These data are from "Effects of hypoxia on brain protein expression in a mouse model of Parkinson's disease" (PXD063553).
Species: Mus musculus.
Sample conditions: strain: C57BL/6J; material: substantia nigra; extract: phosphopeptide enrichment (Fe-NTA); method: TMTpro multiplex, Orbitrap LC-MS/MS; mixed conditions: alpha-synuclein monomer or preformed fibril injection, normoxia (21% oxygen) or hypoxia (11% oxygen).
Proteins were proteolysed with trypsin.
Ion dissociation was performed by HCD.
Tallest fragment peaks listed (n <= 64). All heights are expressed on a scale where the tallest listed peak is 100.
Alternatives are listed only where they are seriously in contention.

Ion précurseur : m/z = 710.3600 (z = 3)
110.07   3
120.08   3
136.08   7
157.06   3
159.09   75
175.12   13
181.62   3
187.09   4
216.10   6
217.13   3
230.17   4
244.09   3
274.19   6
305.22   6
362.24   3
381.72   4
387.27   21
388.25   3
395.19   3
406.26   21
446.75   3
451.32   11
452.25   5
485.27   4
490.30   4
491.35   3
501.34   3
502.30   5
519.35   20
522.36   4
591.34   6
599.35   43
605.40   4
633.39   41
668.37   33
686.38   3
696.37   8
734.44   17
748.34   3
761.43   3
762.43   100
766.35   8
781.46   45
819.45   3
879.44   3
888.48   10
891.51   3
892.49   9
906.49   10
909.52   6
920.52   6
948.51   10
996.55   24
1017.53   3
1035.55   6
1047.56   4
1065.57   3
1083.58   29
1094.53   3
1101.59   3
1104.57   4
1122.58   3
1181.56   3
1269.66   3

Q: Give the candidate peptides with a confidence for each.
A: (+304.21)-TLNEWSSQIS(+79.97)PDLVR - near certain, 99%

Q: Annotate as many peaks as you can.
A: 159.09 imm(W) | 175.12 y1 | 216.10 internal SQ | 244.09 internal NE | 274.19 y2 | 305.22 cleaved tag | 387.27 y3 | 406.26 b1 | 485.27 y4-NH3 | 491.35 a2 | 501.34 b2-H2O | 502.30 y4 | 519.35 b2 | 599.35 y5 | 605.40 a3 | 633.39 b3 | 668.37 y6-H3PO4 | 734.44 a4 | 748.34 y6-H2O | 762.43 b4 | 766.35 y6 | 781.46 y7-H3PO4 | 879.44 y7 | 909.52 y8-H3PO4 | 920.52 a5 | 948.51 b5 | 996.55 y9-H3PO4 | 1017.53 b6-H2O | 1035.55 b6 | 1083.58 y10-H3PO4 | 1094.53 y9 | 1104.57 b7-H2O | 1122.58 b7 | 1181.56 y10 | 1269.66 y11-H3PO4

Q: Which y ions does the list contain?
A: y1, y2, y3, y4, y5, y6, y7, y9 and y10.

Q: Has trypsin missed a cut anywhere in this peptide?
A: No.